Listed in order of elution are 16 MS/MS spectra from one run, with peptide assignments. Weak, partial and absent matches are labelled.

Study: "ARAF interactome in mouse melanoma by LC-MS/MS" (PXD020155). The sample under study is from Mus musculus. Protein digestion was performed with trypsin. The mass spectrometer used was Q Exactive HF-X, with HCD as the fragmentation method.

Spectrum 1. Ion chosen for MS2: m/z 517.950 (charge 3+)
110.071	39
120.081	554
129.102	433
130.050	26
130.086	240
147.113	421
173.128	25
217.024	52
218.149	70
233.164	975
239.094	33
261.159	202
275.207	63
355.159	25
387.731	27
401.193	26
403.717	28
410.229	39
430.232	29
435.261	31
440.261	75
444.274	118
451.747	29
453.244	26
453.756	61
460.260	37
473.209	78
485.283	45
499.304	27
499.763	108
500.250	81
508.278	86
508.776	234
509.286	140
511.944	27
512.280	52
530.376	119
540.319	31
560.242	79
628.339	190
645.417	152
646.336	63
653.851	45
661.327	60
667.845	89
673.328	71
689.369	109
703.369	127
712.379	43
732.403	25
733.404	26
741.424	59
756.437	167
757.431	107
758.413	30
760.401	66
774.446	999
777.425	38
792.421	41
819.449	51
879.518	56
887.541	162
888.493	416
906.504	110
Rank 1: RNSDSLPHRLSAAK
Reliability: fairly high, 90%
Molecular formula: C64H110N24O21
Calculated monoisotopic mass: 1550.8277 Da
Explained intensity: 25%
Bond coverage: 5 of 13
Assignments: 110.071 [Imm-H] | 129.102 [y1-H2O] | 130.086 [y1-NH3] | 147.113 [y1] | 218.149 [y2] | 440.261 [y8 2+] | 473.209 [b4] | 511.944 [precursor-H2O 3+] | 512.280 [precursor-NH3 3+] | 540.319 [y10 2+] | 560.242 [b5] | 667.845 [b12 2+] | 673.328 [b6] | 689.369 [y13-H2O 2+] | 703.369 [b13 2+] | 879.518 [y8]
Probable co-eluting peptide: FIEDRVKK, charge 2, m/z 517.80; its peaks: 261.159 [b2] | 275.207 [y2] | 530.376 [y4] | 661.327 [b5] | 760.401 [b6] | 774.446 [y6] | 888.493 [b7]

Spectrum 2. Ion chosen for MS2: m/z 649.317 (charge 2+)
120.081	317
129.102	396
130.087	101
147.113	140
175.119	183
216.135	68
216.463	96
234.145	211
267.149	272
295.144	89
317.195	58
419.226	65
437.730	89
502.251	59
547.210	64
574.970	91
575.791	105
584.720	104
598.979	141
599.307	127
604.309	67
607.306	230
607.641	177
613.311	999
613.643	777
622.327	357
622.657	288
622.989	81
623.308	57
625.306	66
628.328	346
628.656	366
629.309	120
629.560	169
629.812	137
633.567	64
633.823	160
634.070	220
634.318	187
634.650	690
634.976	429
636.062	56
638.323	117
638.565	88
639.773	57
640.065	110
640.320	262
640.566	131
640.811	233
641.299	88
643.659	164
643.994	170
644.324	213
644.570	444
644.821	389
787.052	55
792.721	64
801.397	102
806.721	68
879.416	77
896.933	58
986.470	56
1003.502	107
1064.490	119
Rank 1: FFENRANGQSK
Reliability: high, 99%
Molecular formula: C56H84N18O18
Calculated monoisotopic mass: 1296.6211 Da
Explained intensity: 24%
Bond coverage: 7 of 10
Assignments: 120.081 [Imm-F] | 129.102 [y1-H2O] | 130.087 [y1-NH3] | 147.113 [y1] | 216.135 [y2-H2O] | 234.145 [y2] | 267.149 [a2] | 295.144 [b2] | 419.226 [y4] | 437.730 [y8 2+] | 502.251 [y9 2+] | 575.791 [y10 2+] | 604.309 [y6] | 640.320 [precursor-H2O 2+] | 640.811 [precursor-NH3 2+] | 879.416 [b7] | 986.470 [y9-NH3] | 1003.502 [y9] | 1064.490 [b9]

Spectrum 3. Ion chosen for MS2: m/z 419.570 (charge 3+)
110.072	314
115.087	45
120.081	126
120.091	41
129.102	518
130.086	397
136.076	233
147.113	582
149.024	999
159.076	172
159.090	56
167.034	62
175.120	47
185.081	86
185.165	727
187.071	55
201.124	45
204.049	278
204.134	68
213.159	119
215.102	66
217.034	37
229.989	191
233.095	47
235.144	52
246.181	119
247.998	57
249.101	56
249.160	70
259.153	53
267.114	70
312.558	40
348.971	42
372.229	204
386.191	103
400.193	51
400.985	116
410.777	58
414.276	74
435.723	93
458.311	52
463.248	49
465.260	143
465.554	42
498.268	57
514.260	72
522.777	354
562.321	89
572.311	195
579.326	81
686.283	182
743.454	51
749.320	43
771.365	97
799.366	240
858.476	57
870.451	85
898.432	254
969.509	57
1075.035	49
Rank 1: LVDADNRNLVK
Reliability: high, 99%
Molecular formula: C53H93N17O18
Calculated monoisotopic mass: 1255.6884 Da
Explained intensity: 43%
Bond coverage: 8 of 10
Assignments: 129.102 [y1-H2O] | 130.086 [y1-NH3] | 147.113 [y1] | 185.165 [a2] | 213.159 [b2] | 246.181 [y2] | 372.229 [y6 2+] | 465.260 [y8 2+] | 514.260 [b5] | 522.777 [y9 2+] | 572.311 [y10 2+] | 743.454 [y6] | 858.476 [y7] | 898.432 [b8]

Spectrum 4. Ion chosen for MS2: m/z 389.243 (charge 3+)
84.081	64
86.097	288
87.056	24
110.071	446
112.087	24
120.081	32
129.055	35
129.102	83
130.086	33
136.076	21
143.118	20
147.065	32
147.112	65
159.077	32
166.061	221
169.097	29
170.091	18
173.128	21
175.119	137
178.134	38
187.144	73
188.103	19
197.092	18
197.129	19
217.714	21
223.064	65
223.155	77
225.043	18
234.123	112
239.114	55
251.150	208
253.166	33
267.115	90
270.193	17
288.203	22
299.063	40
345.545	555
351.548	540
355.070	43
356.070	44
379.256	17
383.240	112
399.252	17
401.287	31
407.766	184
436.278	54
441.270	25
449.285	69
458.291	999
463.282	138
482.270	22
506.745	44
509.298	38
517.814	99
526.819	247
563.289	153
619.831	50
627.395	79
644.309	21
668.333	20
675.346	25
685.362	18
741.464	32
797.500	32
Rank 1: IHTGLSRILR
Reliability: high, 99%
Molecular formula: C51H92N18O13
Calculated monoisotopic mass: 1164.7091 Da
Explained intensity: 60%
Bond coverage: 7 of 9
Assignments: 86.097 [Imm-L/I] | 110.071 [Imm-H] | 112.087 [Imm-R-NH3] | 159.077 [internal TG] | 175.119 [y1] | 223.155 [a2] | 239.114 [internal HT] | 251.150 [b2] | 270.193 [y2-H2O] | 288.203 [y2] | 351.548 [y9 3+] | 379.256 [y6 2+] | 383.240 [precursor-H2O 3+] | 399.252 [y7-NH3 2+] | 401.287 [y3] | 407.766 [y7 2+] | 449.285 [y8-H2O 2+] | 458.291 [y8 2+] | 517.814 [y9-H2O 2+] | 526.819 [y9 2+] | 627.395 [y5-NH3] | 797.500 [y7-NH3]

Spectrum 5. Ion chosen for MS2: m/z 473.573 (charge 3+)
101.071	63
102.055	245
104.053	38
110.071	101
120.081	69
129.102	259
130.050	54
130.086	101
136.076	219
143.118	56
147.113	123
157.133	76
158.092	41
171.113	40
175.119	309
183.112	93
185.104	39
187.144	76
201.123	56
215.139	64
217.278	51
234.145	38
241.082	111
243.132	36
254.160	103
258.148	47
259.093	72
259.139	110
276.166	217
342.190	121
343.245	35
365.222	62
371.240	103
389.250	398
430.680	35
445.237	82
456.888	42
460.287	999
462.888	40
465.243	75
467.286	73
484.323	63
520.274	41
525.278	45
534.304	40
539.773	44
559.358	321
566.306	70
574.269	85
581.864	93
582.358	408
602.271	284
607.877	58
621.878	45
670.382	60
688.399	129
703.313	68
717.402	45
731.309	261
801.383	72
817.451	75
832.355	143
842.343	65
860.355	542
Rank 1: ARNMEEEVAITR
Reliability: high, 99%
Molecular formula: C57H99N19O21S
Calculated monoisotopic mass: 1417.6984 Da
Explained intensity: 61%
Bond coverage: 8 of 11
Assignments: 102.055 [Imm-E] | 104.053 [Imm-M] | 143.118 [internal VA-CO] | 158.092 [y1-NH3] | 171.113 [internal VA] | 175.119 [y1] | 187.144 [internal IT-CO] | 215.139 [internal IT] | 241.082 [internal EE-H2O] | 259.093 [internal EE] | 259.139 [y2-NH3] | 276.166 [y2] | 342.190 [b3] | 371.240 [y3-H2O] | 389.250 [y3] | 430.680 [b7 2+] | 460.287 [y4] | 559.358 [y5] | 602.271 [b5] | 670.382 [y6-H2O] | 688.399 [y6] | 703.313 [a6] | 731.309 [b6] | 832.355 [a7] | 842.343 [b7-H2O] | 860.355 [b7]

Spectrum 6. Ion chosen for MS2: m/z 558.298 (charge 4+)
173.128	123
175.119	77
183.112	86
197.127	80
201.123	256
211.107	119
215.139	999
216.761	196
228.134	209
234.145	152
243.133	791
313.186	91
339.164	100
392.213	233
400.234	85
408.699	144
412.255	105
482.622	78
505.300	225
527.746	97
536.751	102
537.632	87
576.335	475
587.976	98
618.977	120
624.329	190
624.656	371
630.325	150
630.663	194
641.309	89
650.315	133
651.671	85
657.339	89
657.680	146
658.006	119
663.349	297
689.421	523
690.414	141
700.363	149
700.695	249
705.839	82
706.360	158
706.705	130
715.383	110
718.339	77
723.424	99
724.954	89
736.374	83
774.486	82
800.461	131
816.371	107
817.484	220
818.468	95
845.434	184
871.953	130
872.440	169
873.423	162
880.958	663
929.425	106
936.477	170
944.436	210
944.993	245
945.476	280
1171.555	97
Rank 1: LEVQATDREENKQIALGTSK
Reliability: high, 99%
Molecular formula: C93H160N28O35
Calculated monoisotopic mass: 2229.1601 Da
Explained intensity: 57%
Bond coverage: 12 of 19
Assignments: 215.139 [a2] | 228.134 [internal VQ] | 234.145 [y2] | 243.133 [b2] | 313.186 [internal QIA] | 392.213 [y4] | 400.234 [y8-H2O 2+] | 505.300 [y5] | 576.335 [y6] | 624.329 [b6-H2O] | 630.325 [y17 3+] | 630.663 [y17 3+ iso1] | 663.349 [y18 3+] | 689.421 [y7] | 706.360 [y19 3+] | 800.461 [y8-NH3] | 817.484 [y8] | 845.434 [y15 2+] | 871.953 [y16-H2O 2+] | 872.440 [y16-NH3 2+] | 880.958 [y16 2+] | 936.477 [y17-NH3 2+] | 944.993 [y17 2+] | 1171.555 [b10]

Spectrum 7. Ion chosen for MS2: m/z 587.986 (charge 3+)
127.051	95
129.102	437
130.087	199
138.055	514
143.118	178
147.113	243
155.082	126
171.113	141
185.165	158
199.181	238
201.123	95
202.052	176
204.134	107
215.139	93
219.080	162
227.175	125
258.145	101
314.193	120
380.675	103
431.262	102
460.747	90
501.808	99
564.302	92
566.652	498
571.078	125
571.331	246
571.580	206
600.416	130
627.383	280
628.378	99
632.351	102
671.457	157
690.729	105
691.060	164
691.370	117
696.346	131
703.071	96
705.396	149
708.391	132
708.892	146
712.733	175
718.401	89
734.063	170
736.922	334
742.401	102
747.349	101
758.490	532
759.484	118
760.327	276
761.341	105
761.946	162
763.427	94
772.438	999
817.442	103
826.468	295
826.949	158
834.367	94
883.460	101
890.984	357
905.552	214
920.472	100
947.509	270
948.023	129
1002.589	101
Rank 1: AM[Oxidation]AGARDAPFSALRIAK
Reliability: high, 99%
Molecular formula: C76H128N24O22S
Calculated monoisotopic mass: 1760.9356 Da
Explained intensity: 38%
Bond coverage: 8 of 16
Assignments: 129.102 [y1-H2O] | 130.087 [y1-NH3] | 147.113 [y1] | 155.082 [b2-CH4SO] | 201.123 [y2-NH3] | 219.080 [b2] | 380.675 [b8 2+] | 501.808 [y9 2+] | 566.652 [precursor-CH4SO 3+] | 600.416 [y5] | 671.457 [y6] | 696.346 [b8-CH4SO] | 736.922 [y14 2+] | 758.490 [y7] | 763.427 [y15-H2O 2+] | 772.438 [y15 2+] | 905.552 [y8]

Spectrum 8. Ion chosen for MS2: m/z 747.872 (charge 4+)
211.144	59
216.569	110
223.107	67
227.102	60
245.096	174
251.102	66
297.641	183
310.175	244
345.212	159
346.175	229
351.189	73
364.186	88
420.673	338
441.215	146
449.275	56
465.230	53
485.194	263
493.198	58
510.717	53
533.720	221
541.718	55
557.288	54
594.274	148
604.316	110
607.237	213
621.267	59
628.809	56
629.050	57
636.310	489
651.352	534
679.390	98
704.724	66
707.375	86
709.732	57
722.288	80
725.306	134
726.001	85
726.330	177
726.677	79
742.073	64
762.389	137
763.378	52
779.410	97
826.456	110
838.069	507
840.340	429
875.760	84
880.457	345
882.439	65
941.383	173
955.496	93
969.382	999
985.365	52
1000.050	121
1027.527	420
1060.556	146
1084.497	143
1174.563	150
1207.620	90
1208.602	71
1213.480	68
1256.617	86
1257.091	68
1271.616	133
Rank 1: YSLIPEEEEEKEEAKAEGLEKPDPTK
Reliability: low, 60%
Assignments: 223.107 [a2] | 251.102 [b2] | 345.212 [y3] | 346.175 [b3-H2O] | 364.186 [b3] | 557.288 [y5] | 838.069 [y22 3+] | 875.760 [y23 3+]
Probable co-eluting peptide: RGHNEMDEPM[Oxidation]FTQPLMYK, charge 3, m/z 747.34; its peaks: 310.175 [y2] | 351.189 [b3] | 441.215 [y3] | 465.230 [b4] | 594.274 [b5] | 651.352 [y5] | 779.410 [y6] | 840.340 [b7] | 880.457 [y7] | 969.382 [b8] | 1027.527 [y8] | 1174.563 [y9] | 1271.616 [y10]

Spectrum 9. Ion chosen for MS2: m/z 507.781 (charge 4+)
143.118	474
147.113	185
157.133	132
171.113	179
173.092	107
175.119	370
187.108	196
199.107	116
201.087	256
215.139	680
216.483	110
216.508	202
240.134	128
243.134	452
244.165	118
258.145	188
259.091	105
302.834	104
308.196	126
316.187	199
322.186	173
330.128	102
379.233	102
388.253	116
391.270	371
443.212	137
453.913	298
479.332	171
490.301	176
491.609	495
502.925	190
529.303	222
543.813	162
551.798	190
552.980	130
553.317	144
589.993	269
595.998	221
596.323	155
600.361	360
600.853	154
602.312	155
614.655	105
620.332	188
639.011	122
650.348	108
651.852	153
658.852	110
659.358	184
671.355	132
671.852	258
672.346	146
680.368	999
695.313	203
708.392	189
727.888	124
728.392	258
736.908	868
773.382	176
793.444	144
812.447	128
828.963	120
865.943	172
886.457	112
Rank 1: LEEAILGSIGARQEMVRR
Reliability: high, 99%
Molecular formula: C85H150N28O27S
Calculated monoisotopic mass: 2027.0946 Da
Explained intensity: 58%
Bond coverage: 9 of 17
Assignments: 143.118 [internal LG-CO] | 171.113 [internal LG] | 173.092 [internal EA-CO] | 175.119 [y1] | 201.087 [internal EA] | 215.139 [a2] | 240.134 [internal LGS-H2O] | 243.134 [b2] | 258.145 [internal LGS] | 259.091 [internal EE] | 330.128 [internal EEA] | 443.212 [b4] | 453.913 [y12 3+] | 491.609 [y13 3+] | 529.303 [y14 3+] | 551.798 [y9 2+] | 552.980 [y15 3+] | 553.317 [y15 3+ iso1] | 595.998 [y16 3+] | 639.011 [y17 3+] | 651.852 [y11 2+] | 671.355 [y12-H2O 2+] | 671.852 [y12-NH3 2+] | 680.368 [y12 2+] | 708.392 [b7-H2O] | 728.392 [y13-NH3 2+] | 736.908 [y13 2+] | 793.444 [y14 2+] | 828.963 [y15 2+]

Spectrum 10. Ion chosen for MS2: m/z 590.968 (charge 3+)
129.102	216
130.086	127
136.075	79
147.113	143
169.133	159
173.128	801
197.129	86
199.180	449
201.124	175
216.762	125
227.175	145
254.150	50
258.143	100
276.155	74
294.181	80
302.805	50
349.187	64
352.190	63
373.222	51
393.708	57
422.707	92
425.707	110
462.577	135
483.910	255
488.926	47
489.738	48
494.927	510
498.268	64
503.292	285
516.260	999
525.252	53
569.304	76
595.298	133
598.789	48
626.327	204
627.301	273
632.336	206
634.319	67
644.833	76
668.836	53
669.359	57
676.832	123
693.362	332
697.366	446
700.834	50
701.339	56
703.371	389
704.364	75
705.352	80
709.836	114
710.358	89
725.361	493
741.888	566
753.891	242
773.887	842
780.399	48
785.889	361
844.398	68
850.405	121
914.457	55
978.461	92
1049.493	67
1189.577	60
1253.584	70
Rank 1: SLSFRSQM[Oxidation]LAMNIEK
Reliability: high, 98%
Molecular formula: C75H127N21O24S2
Calculated monoisotopic mass: 1769.8804 Da
Explained intensity: 24%
Bond coverage: 7 of 14
Assignments: 129.102 [y1-H2O] | 130.086 [y1-NH3] | 147.113 [y1] | 173.128 [a2] | 201.124 [b2] | 258.143 [y2-H2O] | 276.155 [y2] | 503.292 [y4] | 525.252 [b9-NH3 2+] | 634.319 [y5] | 668.836 [y11 2+] | 705.352 [y6] | 753.891 [y13-CH4SO 2+] | 785.889 [y13 2+] | 1049.493 [b9-NH3]

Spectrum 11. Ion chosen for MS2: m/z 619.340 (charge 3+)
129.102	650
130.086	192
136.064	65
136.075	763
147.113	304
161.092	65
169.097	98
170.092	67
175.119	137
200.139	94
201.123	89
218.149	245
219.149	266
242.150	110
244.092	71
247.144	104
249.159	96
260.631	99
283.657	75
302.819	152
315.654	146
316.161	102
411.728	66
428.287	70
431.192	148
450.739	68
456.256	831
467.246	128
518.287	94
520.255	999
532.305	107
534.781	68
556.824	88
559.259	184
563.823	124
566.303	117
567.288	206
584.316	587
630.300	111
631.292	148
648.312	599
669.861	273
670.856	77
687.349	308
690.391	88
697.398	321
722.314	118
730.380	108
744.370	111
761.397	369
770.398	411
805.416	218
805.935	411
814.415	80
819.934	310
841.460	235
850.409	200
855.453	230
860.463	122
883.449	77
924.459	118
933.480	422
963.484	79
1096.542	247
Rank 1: RDILMDRILPDSGGVAK
Reliability: fairly high, 90%
Molecular formula: C79H138N24O25S
Calculated monoisotopic mass: 1854.9986 Da
Explained intensity: 28%
Bond coverage: 7 of 16
Assignments: 129.102 [y1-H2O] | 130.086 [y1-NH3] | 147.113 [y1] | 200.139 [y2-H2O] | 201.123 [y2-NH3] | 218.149 [y2] | 450.739 [b7 2+] | 518.287 [y6] | 556.824 [y11 2+] | 563.823 [b9 2+] | 669.861 [b11 2+] | 670.856 [y13-H2O 2+] | 744.370 [b6] | 761.397 [b14-H2O 2+] | 770.398 [b14 2+] | 819.934 [b15 2+] | 855.453 [b16 2+] | 883.449 [b7-NH3]

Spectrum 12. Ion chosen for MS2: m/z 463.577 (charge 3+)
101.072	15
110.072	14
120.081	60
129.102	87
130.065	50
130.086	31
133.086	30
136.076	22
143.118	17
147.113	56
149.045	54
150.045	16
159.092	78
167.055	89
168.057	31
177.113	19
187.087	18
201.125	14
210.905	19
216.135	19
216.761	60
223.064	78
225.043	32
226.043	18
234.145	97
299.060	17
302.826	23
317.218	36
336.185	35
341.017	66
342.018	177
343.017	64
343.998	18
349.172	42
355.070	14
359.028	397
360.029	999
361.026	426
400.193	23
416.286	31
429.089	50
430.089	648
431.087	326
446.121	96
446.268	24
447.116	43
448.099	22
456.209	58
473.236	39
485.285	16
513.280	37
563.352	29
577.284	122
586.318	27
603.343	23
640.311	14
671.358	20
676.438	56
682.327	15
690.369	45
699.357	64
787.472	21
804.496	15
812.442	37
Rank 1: NERLWLLDDSK
Reliability: fairly high, 90%
Molecular formula: C61H97N17O20
Calculated monoisotopic mass: 1387.7096 Da
Explained intensity: 15%
Bond coverage: 7 of 10
Assignments: 129.102 [y1-H2O] | 130.086 [y1-NH3] | 147.113 [y1] | 159.092 [Imm-W] | 216.135 [y2-H2O] | 234.145 [y2] | 349.172 [y3] | 400.193 [b3] | 485.285 [a4] | 513.280 [b4] | 577.284 [y5] | 671.358 [a5] | 682.327 [b5-NH3] | 690.369 [y6] | 699.357 [b5] | 812.442 [b6]
Probable co-eluting peptide: KETNIQLFVGLK, charge 3, m/z 463.94; its peaks: 317.218 [y3] | 416.286 [y4] | 473.236 [b4] | 563.352 [y5] | 586.318 [b5] | 676.438 [y6] | 804.496 [y7]

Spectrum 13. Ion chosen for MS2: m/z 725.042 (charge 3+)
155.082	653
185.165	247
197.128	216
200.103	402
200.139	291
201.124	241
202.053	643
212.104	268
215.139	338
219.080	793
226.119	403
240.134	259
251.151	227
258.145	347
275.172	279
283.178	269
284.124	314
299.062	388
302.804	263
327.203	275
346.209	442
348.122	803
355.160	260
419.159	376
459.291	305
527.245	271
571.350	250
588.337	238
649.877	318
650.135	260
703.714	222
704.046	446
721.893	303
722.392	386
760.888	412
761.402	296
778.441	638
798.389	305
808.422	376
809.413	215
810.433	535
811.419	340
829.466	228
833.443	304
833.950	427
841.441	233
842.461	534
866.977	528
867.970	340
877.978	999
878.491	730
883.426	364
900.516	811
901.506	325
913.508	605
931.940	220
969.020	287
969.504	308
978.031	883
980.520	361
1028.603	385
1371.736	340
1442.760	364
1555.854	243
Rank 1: AM[Oxidation]EAAQLADDLKAQLELAQK
Reliability: high, 99%
Molecular formula: C92H157N25O33S
Calculated monoisotopic mass: 2172.1096 Da
Explained intensity: 57%
Bond coverage: 15 of 19
Assignments: 155.082 [b2-CH4SO] | 200.103 [internal AQ] | 200.139 [internal KA] | 219.080 [b2] | 258.145 [y2-NH3] | 275.172 [y2] | 284.124 [b3-CH4SO] | 346.209 [y3] | 348.122 [b3] | 355.160 [b4-CH4SO] | 419.159 [b4] | 459.291 [y4] | 571.350 [y10 2+] | 588.337 [y5] | 703.714 [precursor-CH4SO 3+] | 704.046 [precursor-CH4SO 3+ iso1] | 721.893 [y13 2+] | 722.392 [y13 2+ iso1] | 778.441 [y14 2+] | 829.466 [y7] | 833.950 [y15-NH3 2+] | 842.461 [y15 2+] | 877.978 [y16 2+] | 900.516 [y8] | 913.508 [y17 2+] | 969.020 [y18-H2O 2+] | 969.504 [y18-NH3 2+] | 978.031 [y18 2+] | 1028.603 [y9] | 1371.736 [y12] | 1442.760 [y13] | 1555.854 [y14]

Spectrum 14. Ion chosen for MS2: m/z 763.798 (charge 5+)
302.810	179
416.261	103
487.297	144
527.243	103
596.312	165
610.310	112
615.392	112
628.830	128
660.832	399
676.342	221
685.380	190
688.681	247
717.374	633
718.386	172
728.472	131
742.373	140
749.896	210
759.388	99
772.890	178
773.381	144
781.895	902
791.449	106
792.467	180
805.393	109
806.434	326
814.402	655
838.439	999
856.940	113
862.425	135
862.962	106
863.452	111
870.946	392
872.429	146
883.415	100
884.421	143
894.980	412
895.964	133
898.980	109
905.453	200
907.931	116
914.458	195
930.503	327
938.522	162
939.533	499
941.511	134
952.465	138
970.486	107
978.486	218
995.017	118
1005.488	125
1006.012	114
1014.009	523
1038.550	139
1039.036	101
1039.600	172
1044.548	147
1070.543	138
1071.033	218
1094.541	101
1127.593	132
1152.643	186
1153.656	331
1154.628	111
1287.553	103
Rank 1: IVKPNGEKPDEFESGISQALLELEM[Oxidation]NSDLKAQLR
Reliability: fairly high, 90%
Molecular formula: C165H272N44O57S
Calculated monoisotopic mass: 3813.9459 Da
Explained intensity: 60%
Bond coverage: 15 of 33
Assignments: 416.261 [y3] | 487.297 [y4] | 596.312 [y10 2+] | 615.392 [y5] | 628.830 [y11-CH4SO 2+] | 660.832 [y11 2+] | 676.342 [b19 3+] | 717.374 [y12 2+] | 728.472 [y6] | 742.373 [b13 2+] | 749.896 [y13-CH4SO 2+] | 772.890 [y13-H2O 2+] | 773.381 [y13-NH3 2+] | 781.895 [y13 2+] | 805.393 [b15-H2O 2+] | 806.434 [y14-CH4SO 2+] | 814.402 [b15 2+] | 838.439 [y14 2+] | 862.425 [b16-NH3 2+] | 870.946 [b16 2+] | 894.980 [y15 2+] | 905.453 [b17-H2O 2+] | 914.458 [b17 2+] | 930.503 [y16 2+] | 978.486 [b18 2+] | 1005.488 [b19-NH3 2+] | 1014.009 [b19 2+] | 1070.543 [b20 2+]

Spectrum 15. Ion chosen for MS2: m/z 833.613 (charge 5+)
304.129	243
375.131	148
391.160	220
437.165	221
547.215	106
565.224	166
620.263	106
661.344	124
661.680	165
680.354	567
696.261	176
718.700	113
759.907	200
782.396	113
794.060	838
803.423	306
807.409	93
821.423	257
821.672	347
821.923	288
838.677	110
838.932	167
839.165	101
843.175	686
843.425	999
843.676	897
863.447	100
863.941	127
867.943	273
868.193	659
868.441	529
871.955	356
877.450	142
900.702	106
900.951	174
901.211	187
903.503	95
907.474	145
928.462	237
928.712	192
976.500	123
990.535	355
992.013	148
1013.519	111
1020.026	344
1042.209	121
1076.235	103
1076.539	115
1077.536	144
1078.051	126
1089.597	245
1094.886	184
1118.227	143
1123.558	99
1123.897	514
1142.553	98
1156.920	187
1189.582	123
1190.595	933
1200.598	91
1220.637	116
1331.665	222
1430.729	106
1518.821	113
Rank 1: SSFDQMVSGTSFQRLIPEDGPAAHSPEQVQRLIFCTGK
Reliability: fairly high, 90%
Molecular formula: C181H283N51O58S2
Calculated monoisotopic mass: 4163.0204 Da
Explained intensity: 43%
Bond coverage: 14 of 37
Assignments: 304.129 [b3-H2O] | 375.131 [internal DQM] | 391.160 [y4-NH3] | 437.165 [b4] | 547.215 [b5-H2O] | 565.224 [b5] | 661.344 [y18 3+] | 661.680 [y18 3+ iso1] | 680.354 [y19 3+] | 696.261 [b6] | 718.700 [y20 3+] | 759.907 [y13 2+] | 794.060 [y22 3+] | 803.423 [y14 2+] | 863.447 [y15-NH3 2+] | 871.955 [y15 2+] | 907.474 [y16 2+] | 1020.026 [y19 2+] | 1042.209 [y28 3+] | 1077.536 [y20 2+] | 1094.886 [y30 3+] | 1123.897 [y31 3+] | 1156.920 [y32 3+] | 1190.595 [y22 2+] | 1200.598 [y33 3+] | 1518.821 [y13]

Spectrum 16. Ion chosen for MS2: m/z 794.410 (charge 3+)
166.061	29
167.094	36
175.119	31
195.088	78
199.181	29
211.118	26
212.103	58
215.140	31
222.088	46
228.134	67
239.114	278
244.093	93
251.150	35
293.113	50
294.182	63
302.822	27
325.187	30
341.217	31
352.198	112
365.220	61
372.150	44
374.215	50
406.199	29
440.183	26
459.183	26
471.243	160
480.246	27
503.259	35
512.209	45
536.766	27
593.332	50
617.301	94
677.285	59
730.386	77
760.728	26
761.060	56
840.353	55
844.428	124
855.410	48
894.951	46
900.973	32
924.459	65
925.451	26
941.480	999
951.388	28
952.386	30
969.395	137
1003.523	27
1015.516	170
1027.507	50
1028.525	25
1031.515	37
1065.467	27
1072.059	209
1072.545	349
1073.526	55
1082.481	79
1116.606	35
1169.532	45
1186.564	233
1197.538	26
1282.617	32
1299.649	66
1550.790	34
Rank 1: THLTELQRFLDTAFDLDAFK
Reliability: fairly high, 90%
Molecular formula: C109H165N27O33
Calculated monoisotopic mass: 2380.2063 Da
Explained intensity: 23%
Bond coverage: 8 of 19
Assignments: 211.118 [a2] | 239.114 [b2] | 294.182 [y2] | 352.198 [b3] | 365.220 [y3] | 480.246 [y4] | 593.332 [y5] | 760.728 [y19 3+] | 761.060 [y19 3+ iso1] | 894.951 [b15 2+] | 1015.516 [y17 2+] | 1027.507 [y9] | 1072.059 [y18 2+]